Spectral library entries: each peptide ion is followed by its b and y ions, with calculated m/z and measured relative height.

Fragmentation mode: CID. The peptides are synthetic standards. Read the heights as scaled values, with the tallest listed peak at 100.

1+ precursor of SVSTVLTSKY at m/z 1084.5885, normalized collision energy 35
(310.18,4.9) (y(2))
(375.19,5.3) (b(4))
(397.21,15.0) (y(3))
(474.26,21.9) (b(5))
(498.26,63.7) (y(4))
(587.34,24.1) (b(6))
(611.34,100.0) (y(5))
(688.39,25.5) (b(7))
(710.41,24.5) (y(6))
(775.42,24.0) (b(8))
(811.46,24.5) (y(7))
(898.49,71.7) (y(8))
(903.51,55.0) (b(9))
(997.56,2.1) (y(9))

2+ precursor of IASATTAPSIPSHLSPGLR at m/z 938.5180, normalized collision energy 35
(272.16,0.3) (b(3))
(288.20,0.1) (y(2))
(343.20,1.7) (b(4))
(345.22,0.5) (y(3))
(442.28,7.3) (y(4))
(444.25,0.8) (b(5))
(482.27,2.0) (y(9)++)
(529.31,8.9) (y(5))
(538.81,0.7) (y(10)++)
(545.29,1.7) (b(6))
(582.33,2.4) (y(11)++)
(616.33,5.3) (b(7))
(630.86,6.9) (y(12)++)
(642.39,3.9) (y(6))
(666.38,2.3) (y(13)++)
(674.37,1.2) (b(14)++)
(713.38,1.5) (b(8))
(766.41,1.2) (b(16)++)
(767.42,4.7) (y(15)++)
(779.45,2.7) (y(7))
(800.41,1.3) (b(9))
(846.46,6.7) (y(17)++)
(851.46,2.4) (b(18)++)
(866.48,7.2) (y(8))
(881.98,5.4) (y(18)++)
(913.50,4.2) (b(10))
(963.54,66.6) (y(9))
(1010.55,2.7) (b(11))
(1076.62,4.0) (y(10))
(1097.58,1.3) (b(12))
(1163.65,4.2) (y(11))
(1234.64,2.6) (b(13))
(1260.71,100.0) (y(12))
(1331.74,14.1) (y(13))
(1347.73,8.2) (b(14))
(1432.79,6.7) (y(14))
(1434.76,6.3) (b(15))
(1533.84,2.7) (y(15))
(1588.83,0.2) (b(17))
(1604.88,0.2) (y(16))
(1691.91,0.2) (y(17))
(1701.92,2.7) (b(18))

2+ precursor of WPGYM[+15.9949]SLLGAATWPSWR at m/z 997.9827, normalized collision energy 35
(284.14,0.6) (b(2))
(341.16,3.3) (b(3))
(361.20,2.1) (y(2))
(448.23,3.8) (y(3))
(504.22,3.4) (b(4))
(516.26,0.6) (y(9)++)
(545.28,92.4) (y(4))
(629.34,1.3) (y(11)++)
(651.26,6.1) (b(5))
(731.36,36.7) (y(5))
(738.29,2.5) (b(6))
(746.37,0.9) (y(13)++)
(832.41,33.8) (y(6))
(851.38,7.8) (b(7))
(856.42,2.7) (y(15)++)
(903.45,42.0) (y(7))
(904.94,45.4) (y(16)++)
(964.46,19.1) (b(8))
(974.48,20.8) (y(8))
(1021.48,2.6) (b(9))
(1031.51,100.0) (y(9))
(1092.52,6.6) (b(10))
(1144.59,54.3) (y(10))
(1163.56,5.7) (b(11))
(1257.67,12.0) (y(11))
(1264.60,6.1) (b(12))
(1344.71,24.4) (y(12))
(1450.68,13.3) (b(13))
(1491.74,10.8) (y(13))
(1547.74,0.8) (b(14))
(1634.77,1.0) (b(15))
(1654.80,2.9) (y(14))
(1711.83,7.4) (y(15))
(1808.88,1.1) (y(16))
(1820.85,1.6) (b(16))

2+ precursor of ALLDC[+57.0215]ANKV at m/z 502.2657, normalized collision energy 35
(185.13,30.4) (b(2))
(216.13,0.5) (y(4)++)
(246.18,17.2) (y(2))
(296.15,1.0) (y(5)++)
(298.21,26.2) (b(3))
(353.66,0.4) (y(6)++)
(360.22,14.9) (y(3))
(410.21,59.1) (y(7)++)
(413.24,14.4) (b(4))
(431.26,6.8) (y(4))
(443.73,100.0) (b(8)++)
(466.75,5.5) (y(8)++)
(573.27,7.9) (b(5))
(591.29,14.0) (y(5))
(644.31,10.7) (b(6))
(706.32,61.6) (y(6))
(758.35,26.3) (b(7))
(819.40,67.6) (y(7))
(886.45,39.1) (b(8))
(932.49,0.6) (y(8))

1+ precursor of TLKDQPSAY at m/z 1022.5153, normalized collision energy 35
(340.15,1.1) (y(3))
(343.23,2.4) (b(3))
(437.20,27.3) (y(4))
(458.26,14.7) (b(4))
(565.26,11.1) (y(5))
(586.32,100.0) (b(5))
(680.29,2.5) (y(6))
(683.37,10.2) (b(6))
(770.40,12.6) (b(7))
(808.38,62.5) (y(7))
(841.44,100.0) (b(8))
(921.47,3.9) (y(8))

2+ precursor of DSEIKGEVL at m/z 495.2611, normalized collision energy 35
(203.07,7.6) (b(2))
(231.17,11.2) (y(2))
(273.17,0.1) (y(5)++)
(287.15,0.7) (b(5)++)
(332.11,11.8) (b(3))
(360.21,0.2) (y(3))
(380.18,1.1) (b(7)++)
(394.23,6.3) (y(7)++)
(417.23,10.3) (y(4))
(429.71,18.5) (b(8)++)
(437.75,1.8) (y(8)++)
(445.19,20.1) (b(4))
(545.33,24.5) (y(5))
(573.29,4.0) (b(5))
(630.31,0.7) (b(6))
(658.41,28.9) (y(6))
(759.35,24.8) (b(7))
(787.46,20.6) (y(7))
(858.42,100.0) (b(8))
(874.49,0.2) (y(8))

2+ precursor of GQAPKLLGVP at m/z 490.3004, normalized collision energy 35
(186.09,3.3) (b(2))
(215.14,1.6) (y(2))
(257.12,9.1) (b(3))
(272.16,1.7) (y(3))
(298.18,0.8) (b(6)++)
(313.72,0.8) (y(6)++)
(354.18,1.4) (b(4))
(362.24,0.5) (y(7)++)
(383.23,1.1) (b(8)++)
(385.24,1.0) (y(4))
(432.77,65.5) (b(9)++)
(461.79,15.1) (y(9)++)
(498.33,1.0) (y(5))
(595.36,0.6) (b(6))
(708.44,7.2) (b(7))
(723.48,6.3) (y(7))
(765.46,4.5) (b(8))
(794.51,4.3) (y(8))
(864.53,100.0) (b(9))

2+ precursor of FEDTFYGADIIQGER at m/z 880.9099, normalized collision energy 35
(277.12,2.9) (b(2))
(304.16,0.8) (y(2))
(361.18,13.0) (y(3))
(392.15,8.1) (b(3))
(451.24,0.3) (y(8)++)
(489.24,21.5) (y(4))
(493.19,6.1) (b(4))
(561.28,0.7) (y(10)++)
(602.33,28.8) (y(5))
(634.82,1.0) (y(11)++)
(640.26,18.4) (b(5))
(685.34,0.9) (y(12)++)
(715.41,14.8) (y(6))
(742.85,1.8) (y(13)++)
(803.32,24.5) (b(6))
(807.38,2.2) (y(14)++)
(830.44,32.4) (y(7))
(860.35,4.8) (b(7))
(901.47,16.2) (y(8))
(931.38,9.9) (b(8))
(958.50,100.0) (y(9))
(1046.41,7.8) (b(9))
(1121.56,87.0) (y(10))
(1159.49,11.8) (b(10))
(1268.63,16.9) (y(11))
(1272.58,12.0) (b(11))
(1369.67,6.2) (y(12))
(1400.64,8.8) (b(12))
(1457.66,1.1) (b(13))
(1484.70,5.6) (y(13))
(1586.70,4.5) (b(14))
(1613.74,0.1) (y(14))

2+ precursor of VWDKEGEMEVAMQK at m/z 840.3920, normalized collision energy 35
(275.17,6.6) (y(2))
(286.15,11.4) (b(2))
(401.18,16.0) (b(3))
(406.21,19.5) (y(3))
(477.25,33.4) (y(4))
(483.23,1.3) (y(8)++)
(488.22,1.8) (b(8)++)
(511.74,2.1) (y(9)++)
(529.28,21.1) (b(4))
(576.26,28.4) (y(10)++)
(576.32,28.4) (y(5))
(602.27,4.1) (b(10)++)
(637.79,10.3) (b(11)++)
(640.30,76.8) (y(11)++)
(658.32,58.9) (b(5))
(697.82,55.2) (y(12)++)
(703.31,6.7) (b(12)++)
(705.36,19.7) (y(6))
(715.34,11.8) (b(6))
(767.34,7.3) (b(13)++)
(790.86,32.9) (y(13)++)
(844.38,2.8) (b(7))
(965.44,16.5) (y(8))
(975.42,9.3) (b(8))
(1022.46,100.0) (y(9))
(1104.47,20.6) (b(9))
(1151.51,87.7) (y(10))
(1203.54,28.3) (b(10))
(1274.57,26.0) (b(11))
(1279.60,18.2) (y(11))
(1394.63,30.7) (y(12))
(1405.61,16.1) (b(12))
(1533.67,15.2) (b(13))

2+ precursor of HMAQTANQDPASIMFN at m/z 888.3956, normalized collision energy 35
(269.11,0.5) (b(2))
(280.13,11.3) (y(2))
(340.14,1.0) (b(3))
(411.17,24.4) (y(3))
(468.20,5.1) (b(4))
(499.21,0.8) (b(9)++)
(524.25,6.6) (y(4))
(547.74,0.4) (b(10)++)
(569.25,3.7) (b(5))
(611.29,8.7) (y(5))
(626.77,2.1) (b(12)++)
(640.29,22.9) (b(6))
(682.32,2.2) (y(6))
(683.31,15.1) (b(13)++)
(748.83,49.8) (b(14)++)
(754.33,6.4) (b(7))
(779.38,45.2) (y(7))
(822.37,100.0) (b(15)++)
(882.39,1.9) (b(8))
(894.40,1.0) (y(8))
(997.42,51.9) (b(9))
(1022.46,5.1) (y(9))
(1094.47,2.2) (b(10))
(1136.50,25.0) (y(10))
(1165.51,26.6) (b(11))
(1207.54,5.4) (y(11))
(1252.54,15.5) (b(12))
(1308.59,5.6) (y(12))
(1365.62,82.6) (b(13))
(1436.65,3.0) (y(13))
(1496.66,32.2) (b(14))
(1507.68,0.6) (y(14))
(1638.73,0.1) (y(15))
(1643.73,0.6) (b(15))

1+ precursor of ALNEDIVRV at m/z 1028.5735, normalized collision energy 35
(299.17,1.6) (b(3))
(373.26,6.8) (y(3))
(428.21,3.9) (b(4))
(486.34,100.0) (y(4))
(543.24,14.6) (b(5))
(601.37,53.6) (y(5))
(656.33,17.8) (b(6))
(730.41,7.2) (y(6))
(755.39,8.6) (b(7))
(844.45,6.7) (y(7))
(911.49,77.7) (b(8))
(957.54,4.5) (y(8))

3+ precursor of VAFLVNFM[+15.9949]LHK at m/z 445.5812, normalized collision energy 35
(147.11,0.2) (y(1))
(171.11,6.8) (b(2))
(199.13,0.1) (y(3)++)
(284.17,0.1) (y(2))
(318.18,1.1) (b(3))
(346.18,0.2) (y(5)++)
(397.26,0.2) (y(3))
(403.20,1.1) (y(6)++)
(431.27,1.0) (b(4))
(452.74,3.2) (y(7)++)
(509.28,7.8) (y(8)++)
(530.33,0.1) (b(5))
(544.29,0.1) (y(4))
(582.82,100.0) (y(9)++)
(594.82,0.2) (b(10)++)
(618.33,22.8) (y(10)++)
(644.38,0.2) (b(6))
(691.36,0.2) (y(5))
(791.45,0.1) (b(7))
(805.40,0.4) (y(6))
(904.47,0.3) (y(7))
(938.48,0.1) (b(8))
(1017.55,0.1) (y(8))
(1051.56,0.1) (b(9))

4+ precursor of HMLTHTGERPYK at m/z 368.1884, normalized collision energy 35
(147.11,4.4) (y(1))
(188.45,0.2) (y(4)+++)
(204.12,1.4) (y(3)++)
(231.46,0.1) (y(5)+++)
(241.12,1.9) (b(6)+++)
(242.12,1.7) (b(4)++)
(250.47,0.1) (y(6)+++)
(260.13,0.4) (b(7)+++)
(269.11,15.2) (b(2))
(282.17,5.0) (y(4)++)
(284.15,1.1) (y(7)+++)
(303.14,0.1) (b(8)+++)
(310.65,19.2) (b(5)++)
(329.84,12.7) (y(8)+++)
(346.69,2.8) (y(5)++)
(355.17,6.2) (b(9)+++)
(361.18,5.3) (b(6)++)
(375.20,6.3) (y(6)++)
(382.19,7.1) (b(3))
(387.53,3.3) (b(10)+++)
(389.69,4.5) (b(7)++)
(401.22,7.3) (y(10)+++)
(407.23,6.3) (y(3))
(425.72,64.5) (y(7)++)
(441.88,100.0) (b(11)+++)
(444.90,14.7) (y(11)+++)
(454.21,3.7) (b(8)++)
(483.24,6.3) (b(4))
(494.25,14.6) (y(8)++)
(532.26,0.6) (b(9)++)
(544.78,8.9) (y(9)++)
(563.33,1.7) (y(4))
(580.79,0.5) (b(10)++)
(601.32,4.0) (y(10)++)
(620.30,0.8) (b(5))
(662.32,0.1) (b(11)++)
(692.37,0.5) (y(5))
(721.35,0.2) (b(6))
(749.39,1.5) (y(6))
(778.37,0.1) (b(7))
(850.44,0.5) (y(7))